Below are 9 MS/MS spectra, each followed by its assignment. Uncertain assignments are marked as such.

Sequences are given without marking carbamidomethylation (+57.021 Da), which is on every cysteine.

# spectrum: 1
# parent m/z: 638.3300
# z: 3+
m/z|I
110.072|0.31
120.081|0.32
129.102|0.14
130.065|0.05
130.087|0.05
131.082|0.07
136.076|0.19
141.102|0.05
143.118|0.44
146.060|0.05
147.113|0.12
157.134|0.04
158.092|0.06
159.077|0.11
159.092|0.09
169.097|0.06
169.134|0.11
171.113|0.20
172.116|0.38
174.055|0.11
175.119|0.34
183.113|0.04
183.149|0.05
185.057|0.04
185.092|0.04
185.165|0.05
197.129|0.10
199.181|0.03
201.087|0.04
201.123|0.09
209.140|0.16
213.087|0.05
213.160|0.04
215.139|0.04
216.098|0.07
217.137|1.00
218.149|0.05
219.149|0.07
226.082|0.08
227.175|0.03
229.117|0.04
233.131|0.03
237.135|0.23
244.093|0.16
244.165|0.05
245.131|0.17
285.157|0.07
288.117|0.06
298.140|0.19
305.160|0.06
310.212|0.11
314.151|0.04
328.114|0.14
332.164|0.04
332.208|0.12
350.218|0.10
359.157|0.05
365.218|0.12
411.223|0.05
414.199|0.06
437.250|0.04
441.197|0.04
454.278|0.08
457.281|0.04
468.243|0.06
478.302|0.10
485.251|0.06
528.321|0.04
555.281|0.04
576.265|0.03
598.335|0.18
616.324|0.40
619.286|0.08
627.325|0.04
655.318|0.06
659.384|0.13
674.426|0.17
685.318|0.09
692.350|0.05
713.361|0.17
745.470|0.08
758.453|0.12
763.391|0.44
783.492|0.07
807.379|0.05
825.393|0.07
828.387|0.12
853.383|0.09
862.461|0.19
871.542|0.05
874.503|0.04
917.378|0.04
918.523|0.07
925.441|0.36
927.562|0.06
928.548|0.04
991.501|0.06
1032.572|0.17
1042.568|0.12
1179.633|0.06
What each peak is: no ion series assigned
Proposed sequence: no peptide assigned

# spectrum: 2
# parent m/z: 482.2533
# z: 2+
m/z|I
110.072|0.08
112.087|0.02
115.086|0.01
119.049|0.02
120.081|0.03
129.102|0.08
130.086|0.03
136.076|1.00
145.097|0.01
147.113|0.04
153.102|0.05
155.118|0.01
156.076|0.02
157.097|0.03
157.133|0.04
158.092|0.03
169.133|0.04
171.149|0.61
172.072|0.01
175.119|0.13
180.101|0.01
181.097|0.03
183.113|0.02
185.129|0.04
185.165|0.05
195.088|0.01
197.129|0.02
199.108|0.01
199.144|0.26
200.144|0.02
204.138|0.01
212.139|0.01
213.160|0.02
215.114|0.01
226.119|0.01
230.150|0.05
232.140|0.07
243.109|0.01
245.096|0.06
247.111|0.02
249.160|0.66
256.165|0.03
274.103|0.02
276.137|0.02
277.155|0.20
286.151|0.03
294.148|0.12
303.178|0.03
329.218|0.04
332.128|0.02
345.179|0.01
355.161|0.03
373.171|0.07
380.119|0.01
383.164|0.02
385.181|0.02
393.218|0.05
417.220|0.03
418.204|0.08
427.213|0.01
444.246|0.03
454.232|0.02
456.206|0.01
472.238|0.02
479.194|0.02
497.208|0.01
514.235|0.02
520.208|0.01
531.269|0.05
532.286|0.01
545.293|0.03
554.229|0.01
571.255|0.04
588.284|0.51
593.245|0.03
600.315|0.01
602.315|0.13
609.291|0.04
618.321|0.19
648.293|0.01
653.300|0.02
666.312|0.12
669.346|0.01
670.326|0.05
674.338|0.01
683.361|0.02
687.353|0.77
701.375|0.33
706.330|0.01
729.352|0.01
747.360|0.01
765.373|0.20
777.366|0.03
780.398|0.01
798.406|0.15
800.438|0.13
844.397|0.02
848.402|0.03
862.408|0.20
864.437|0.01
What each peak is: y1 = 175.119 | y2 = 303.178 | y3 = 417.220 | y4 = 531.269 | y5 = 588.284 | y6 = 687.353 | y7 = 800.438 | b2 = 277.155 | y1-17 = 158.092 | y2-17 = 286.151 | y4-17 = 514.235 | y5-17 = 571.255 | y6-17 = 670.326 | a2 = 249.160 | internal VG-28 = 129.102 | internal VG = 157.097 | internal GN = 172.072 | internal LV-28 = 185.165 | internal LV = 213.160 | internal NQ-28 = 215.114 | internal NQ = 243.109 | internal VGNN = 385.181 | immonium R-17 = 112.087 | immonium Y = 136.076
Proposed sequence: YLVGNNQR [0.99]
Source protein: Mitochondrial import inner membrane translocase subunit TIM22 (LOC118275135, A0A2H1WP47)
Taxon: Spodoptera frugiperda
Order taken from the database: none

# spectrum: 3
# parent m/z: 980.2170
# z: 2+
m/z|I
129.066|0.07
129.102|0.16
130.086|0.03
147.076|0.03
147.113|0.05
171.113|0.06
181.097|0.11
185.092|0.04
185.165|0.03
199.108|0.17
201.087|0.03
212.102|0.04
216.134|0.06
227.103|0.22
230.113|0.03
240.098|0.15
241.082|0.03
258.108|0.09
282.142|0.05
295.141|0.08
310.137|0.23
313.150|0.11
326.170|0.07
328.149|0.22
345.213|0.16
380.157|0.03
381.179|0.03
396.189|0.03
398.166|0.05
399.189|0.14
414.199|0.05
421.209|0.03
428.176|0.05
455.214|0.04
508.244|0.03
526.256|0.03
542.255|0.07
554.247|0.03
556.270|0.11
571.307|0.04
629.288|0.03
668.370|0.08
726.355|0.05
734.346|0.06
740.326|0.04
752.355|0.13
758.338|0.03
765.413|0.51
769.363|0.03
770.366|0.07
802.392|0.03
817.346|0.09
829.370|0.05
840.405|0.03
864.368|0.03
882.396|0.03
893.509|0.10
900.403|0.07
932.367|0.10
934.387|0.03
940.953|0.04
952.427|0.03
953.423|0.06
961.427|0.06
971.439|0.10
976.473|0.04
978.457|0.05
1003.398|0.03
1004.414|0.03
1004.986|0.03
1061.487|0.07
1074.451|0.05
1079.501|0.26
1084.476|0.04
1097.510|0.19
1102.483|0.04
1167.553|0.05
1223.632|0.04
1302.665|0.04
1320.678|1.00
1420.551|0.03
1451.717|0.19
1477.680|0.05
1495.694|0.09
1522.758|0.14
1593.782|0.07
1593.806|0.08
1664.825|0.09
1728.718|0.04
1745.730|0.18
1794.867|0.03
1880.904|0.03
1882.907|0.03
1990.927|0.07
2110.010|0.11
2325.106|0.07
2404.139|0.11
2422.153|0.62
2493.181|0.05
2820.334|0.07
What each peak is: no ion series assigned
Proposed sequence: none found

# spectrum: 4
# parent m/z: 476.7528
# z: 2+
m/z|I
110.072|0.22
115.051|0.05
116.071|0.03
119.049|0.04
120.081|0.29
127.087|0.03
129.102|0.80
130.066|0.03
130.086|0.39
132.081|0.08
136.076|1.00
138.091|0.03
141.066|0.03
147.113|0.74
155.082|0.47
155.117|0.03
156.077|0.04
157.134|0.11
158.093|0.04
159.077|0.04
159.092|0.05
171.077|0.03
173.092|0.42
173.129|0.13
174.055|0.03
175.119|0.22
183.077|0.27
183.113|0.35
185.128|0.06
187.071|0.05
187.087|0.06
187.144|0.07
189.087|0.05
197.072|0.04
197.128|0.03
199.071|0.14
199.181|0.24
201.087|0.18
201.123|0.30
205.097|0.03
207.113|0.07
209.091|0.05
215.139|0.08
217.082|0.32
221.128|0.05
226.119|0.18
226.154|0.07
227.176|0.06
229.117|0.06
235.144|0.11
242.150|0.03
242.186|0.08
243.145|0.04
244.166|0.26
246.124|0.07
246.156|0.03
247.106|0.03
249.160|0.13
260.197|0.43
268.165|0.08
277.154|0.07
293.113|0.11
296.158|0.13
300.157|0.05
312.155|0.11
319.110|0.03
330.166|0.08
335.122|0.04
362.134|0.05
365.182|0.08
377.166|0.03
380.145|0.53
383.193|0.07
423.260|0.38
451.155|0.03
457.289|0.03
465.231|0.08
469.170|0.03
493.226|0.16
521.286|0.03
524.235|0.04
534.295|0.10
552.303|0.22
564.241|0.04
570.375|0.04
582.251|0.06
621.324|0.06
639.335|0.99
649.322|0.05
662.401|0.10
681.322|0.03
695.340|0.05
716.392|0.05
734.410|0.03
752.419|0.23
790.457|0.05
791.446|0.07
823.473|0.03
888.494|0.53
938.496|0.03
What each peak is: y1 = 147.113 | y2 = 260.197 | y3 = 423.260 | y4 = 552.303 | y5 = 639.335 | y6 = 752.419 | b2 = 201.087 | y1-18 = 129.102 | y1-17 = 130.086 | y2-18 = 242.186 | y4-18 = 534.295 | y5-18 = 621.324 | y6-18 = 734.410 | b2-18 = 183.077 | b3-18 = 296.158 | b4-18 = 383.193 | a2 = 173.092 | internal LSE-18 = 312.155 | internal LSE = 330.166 | internal SEY-18 = 362.134 | internal SEY = 380.145 | internal LSEY = 493.226 | immonium Y = 136.076
Proposed sequence: EALSEYLK [0.98]
Order taken from the database: E1-A2

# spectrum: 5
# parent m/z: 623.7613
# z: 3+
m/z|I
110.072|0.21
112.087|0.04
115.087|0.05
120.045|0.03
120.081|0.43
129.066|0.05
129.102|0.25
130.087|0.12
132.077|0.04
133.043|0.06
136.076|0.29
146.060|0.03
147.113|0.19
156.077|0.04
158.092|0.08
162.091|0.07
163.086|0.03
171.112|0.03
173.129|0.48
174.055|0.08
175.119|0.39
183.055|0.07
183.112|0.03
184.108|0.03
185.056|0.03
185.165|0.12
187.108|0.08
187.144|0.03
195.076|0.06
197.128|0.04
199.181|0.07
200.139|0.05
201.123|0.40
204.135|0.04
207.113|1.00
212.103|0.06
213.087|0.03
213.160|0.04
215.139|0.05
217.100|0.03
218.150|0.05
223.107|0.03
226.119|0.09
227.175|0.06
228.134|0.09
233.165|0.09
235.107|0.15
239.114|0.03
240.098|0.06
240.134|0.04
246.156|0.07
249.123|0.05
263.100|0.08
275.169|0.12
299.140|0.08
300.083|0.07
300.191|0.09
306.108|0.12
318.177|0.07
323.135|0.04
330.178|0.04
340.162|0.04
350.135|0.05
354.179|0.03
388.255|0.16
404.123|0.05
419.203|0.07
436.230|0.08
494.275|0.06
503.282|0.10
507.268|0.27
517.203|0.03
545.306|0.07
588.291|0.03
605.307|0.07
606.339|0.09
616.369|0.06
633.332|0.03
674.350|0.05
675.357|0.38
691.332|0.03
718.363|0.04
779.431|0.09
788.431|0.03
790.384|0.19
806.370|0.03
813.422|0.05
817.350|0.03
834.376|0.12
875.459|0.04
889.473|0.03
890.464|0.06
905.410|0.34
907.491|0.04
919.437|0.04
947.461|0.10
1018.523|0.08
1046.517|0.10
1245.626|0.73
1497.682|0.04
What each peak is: no ion series assigned
Proposed sequence: no confident match

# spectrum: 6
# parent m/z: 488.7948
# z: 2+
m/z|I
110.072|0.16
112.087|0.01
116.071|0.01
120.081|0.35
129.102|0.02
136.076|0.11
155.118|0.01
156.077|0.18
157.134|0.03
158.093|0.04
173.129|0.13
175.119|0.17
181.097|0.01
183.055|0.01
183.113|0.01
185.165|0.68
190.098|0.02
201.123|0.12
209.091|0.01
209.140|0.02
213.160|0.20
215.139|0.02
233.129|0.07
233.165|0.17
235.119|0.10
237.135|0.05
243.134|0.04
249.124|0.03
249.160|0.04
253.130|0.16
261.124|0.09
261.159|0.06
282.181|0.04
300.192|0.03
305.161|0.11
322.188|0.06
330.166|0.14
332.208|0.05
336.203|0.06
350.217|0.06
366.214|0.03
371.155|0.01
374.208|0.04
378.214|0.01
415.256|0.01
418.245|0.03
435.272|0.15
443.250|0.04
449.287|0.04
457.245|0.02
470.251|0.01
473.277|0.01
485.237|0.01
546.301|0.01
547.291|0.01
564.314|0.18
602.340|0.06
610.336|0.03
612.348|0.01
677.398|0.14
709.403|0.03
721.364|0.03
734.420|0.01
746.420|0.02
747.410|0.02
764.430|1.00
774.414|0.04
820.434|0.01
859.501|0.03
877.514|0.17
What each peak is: no ion series assigned
Proposed sequence: none found

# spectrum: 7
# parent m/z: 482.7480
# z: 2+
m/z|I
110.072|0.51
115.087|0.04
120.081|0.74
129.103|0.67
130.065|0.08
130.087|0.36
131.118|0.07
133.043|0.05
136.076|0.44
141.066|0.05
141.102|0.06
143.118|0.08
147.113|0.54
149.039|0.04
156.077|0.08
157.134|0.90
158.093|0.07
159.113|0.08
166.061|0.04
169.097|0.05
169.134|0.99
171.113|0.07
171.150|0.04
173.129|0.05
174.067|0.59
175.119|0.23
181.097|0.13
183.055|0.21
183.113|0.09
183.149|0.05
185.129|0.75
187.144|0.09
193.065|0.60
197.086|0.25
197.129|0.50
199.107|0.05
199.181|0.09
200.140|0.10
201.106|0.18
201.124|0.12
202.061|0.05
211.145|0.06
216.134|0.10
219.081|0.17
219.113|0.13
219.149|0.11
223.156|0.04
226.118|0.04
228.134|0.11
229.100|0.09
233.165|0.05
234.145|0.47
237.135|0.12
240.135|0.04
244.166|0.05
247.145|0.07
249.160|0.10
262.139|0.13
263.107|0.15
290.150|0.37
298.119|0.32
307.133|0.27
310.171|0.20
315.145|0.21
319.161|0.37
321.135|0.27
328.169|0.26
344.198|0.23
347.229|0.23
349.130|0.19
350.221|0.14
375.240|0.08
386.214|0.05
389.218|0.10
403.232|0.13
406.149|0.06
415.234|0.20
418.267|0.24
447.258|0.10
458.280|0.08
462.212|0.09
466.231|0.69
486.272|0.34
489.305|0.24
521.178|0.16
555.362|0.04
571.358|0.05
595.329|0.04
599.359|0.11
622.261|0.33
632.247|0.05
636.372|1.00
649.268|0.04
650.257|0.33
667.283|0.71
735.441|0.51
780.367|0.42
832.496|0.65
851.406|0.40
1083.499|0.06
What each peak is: no ion series assigned
Proposed sequence: not identified

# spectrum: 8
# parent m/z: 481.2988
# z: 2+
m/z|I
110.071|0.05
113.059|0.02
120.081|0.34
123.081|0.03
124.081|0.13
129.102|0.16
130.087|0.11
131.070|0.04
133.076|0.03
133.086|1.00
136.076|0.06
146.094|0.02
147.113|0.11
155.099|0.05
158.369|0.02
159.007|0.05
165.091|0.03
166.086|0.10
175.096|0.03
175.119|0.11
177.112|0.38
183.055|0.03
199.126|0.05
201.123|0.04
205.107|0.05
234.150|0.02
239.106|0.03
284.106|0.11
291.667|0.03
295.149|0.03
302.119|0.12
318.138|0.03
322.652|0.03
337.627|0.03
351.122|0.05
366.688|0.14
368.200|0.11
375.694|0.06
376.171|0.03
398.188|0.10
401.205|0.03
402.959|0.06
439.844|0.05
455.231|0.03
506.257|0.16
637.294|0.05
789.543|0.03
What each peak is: no ion series assigned
Proposed sequence: no peptide assigned

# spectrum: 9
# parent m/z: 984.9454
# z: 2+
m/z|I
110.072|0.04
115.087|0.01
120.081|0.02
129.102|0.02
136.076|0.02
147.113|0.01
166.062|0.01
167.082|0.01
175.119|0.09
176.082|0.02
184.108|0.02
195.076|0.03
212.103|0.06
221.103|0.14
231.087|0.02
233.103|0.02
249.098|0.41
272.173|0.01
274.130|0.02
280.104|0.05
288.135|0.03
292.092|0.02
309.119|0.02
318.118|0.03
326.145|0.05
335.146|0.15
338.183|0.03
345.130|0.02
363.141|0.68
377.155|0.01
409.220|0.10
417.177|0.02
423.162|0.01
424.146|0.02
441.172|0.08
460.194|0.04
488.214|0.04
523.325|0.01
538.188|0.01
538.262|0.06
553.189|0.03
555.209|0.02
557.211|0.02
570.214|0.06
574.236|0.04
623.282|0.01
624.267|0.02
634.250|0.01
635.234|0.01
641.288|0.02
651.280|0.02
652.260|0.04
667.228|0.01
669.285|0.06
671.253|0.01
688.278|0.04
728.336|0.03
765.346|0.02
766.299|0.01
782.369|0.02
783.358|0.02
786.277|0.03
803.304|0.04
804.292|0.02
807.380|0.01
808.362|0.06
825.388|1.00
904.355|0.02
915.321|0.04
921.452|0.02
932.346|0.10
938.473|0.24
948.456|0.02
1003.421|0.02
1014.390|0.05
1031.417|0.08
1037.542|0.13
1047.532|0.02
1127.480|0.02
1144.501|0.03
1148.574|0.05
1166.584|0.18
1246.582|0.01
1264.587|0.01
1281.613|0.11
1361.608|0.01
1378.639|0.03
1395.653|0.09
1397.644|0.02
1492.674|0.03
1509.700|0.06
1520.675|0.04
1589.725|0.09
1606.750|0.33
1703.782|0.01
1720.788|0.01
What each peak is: no ion series assigned
Proposed sequence: no peptide assigned

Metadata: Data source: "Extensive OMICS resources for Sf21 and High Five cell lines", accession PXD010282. Species listed for the study: Spodoptera frugiperda and Trichoplusia ni. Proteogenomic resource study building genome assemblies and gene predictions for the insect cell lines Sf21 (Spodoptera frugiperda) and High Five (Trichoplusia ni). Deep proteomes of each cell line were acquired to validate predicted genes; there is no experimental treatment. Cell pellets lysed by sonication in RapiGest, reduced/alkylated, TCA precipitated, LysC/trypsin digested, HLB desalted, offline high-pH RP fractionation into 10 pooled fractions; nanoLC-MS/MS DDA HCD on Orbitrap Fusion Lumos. Digestion was done with trypsin. The software merged each recognised isotope cluster into one peak at charge 1.